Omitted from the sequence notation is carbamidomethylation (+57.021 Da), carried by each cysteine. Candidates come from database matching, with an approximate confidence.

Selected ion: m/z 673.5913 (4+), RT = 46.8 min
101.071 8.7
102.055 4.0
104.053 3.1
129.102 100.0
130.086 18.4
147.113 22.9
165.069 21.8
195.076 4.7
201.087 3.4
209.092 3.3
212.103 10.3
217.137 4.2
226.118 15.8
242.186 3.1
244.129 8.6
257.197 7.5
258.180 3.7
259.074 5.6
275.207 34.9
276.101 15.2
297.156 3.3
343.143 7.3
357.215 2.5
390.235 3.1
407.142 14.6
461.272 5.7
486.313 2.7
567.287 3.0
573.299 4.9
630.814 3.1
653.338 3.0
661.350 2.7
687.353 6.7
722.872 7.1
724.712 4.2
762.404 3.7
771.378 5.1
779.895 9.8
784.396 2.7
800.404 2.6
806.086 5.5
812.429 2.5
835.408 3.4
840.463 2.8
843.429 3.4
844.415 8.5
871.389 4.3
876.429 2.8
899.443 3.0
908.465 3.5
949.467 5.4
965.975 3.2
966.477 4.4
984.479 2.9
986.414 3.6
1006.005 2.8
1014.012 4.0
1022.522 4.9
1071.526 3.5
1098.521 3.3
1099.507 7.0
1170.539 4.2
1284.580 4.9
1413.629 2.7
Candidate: M(+15.99)QMLKLDKENALDRAEQAEADKK - low; or M(+15.99)QMLKLDKENAIDRAEQAEADKK - low
Explained peaks (first sequence):
101.071 → imm. Q
102.055 → imm. E
104.053 → imm. M
129.102 → y1-18
130.086 → y1-17
147.113 → y1
201.087 → int. AE
212.103 → b2-64
242.186 → int. LK
244.129 → int. DK
257.197 → y2-18
258.180 → y2-17
259.074 → b2-17
275.207 → y2
276.101 → b2
343.143 → b3-64
357.215 → int. KLD
390.235 → y3
407.142 → b3
461.272 → y4
486.313 → int. MLKL
567.287 → b9^2
573.299 → y10^2
630.814 → y11^2
661.350 → y6
687.353 → y12^2
722.872 → y13^2
724.712 → y19^3
762.404 → y20^3
771.378 → y14-17^2
779.895 → y14^2
806.086 → y21^3
812.429 → b7-64
835.408 → y15-18^2
844.415 → y15^2
876.429 → b7
908.465 → y16^2
965.975 → y17^2
966.477 → y17^2 isotope
1014.012 → y18-17^2
1022.522 → y18^2

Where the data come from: Sample source (organism): Homo sapiens. Recorded for this sample: material: primary fibroblasts; treatment: untreated control; extract: nuclear protein fraction; method: LC-MS/MS Q Exactive, data-dependent, label-free. The proteins underwent trypsin digestion. Peptide fragmentation: HCD.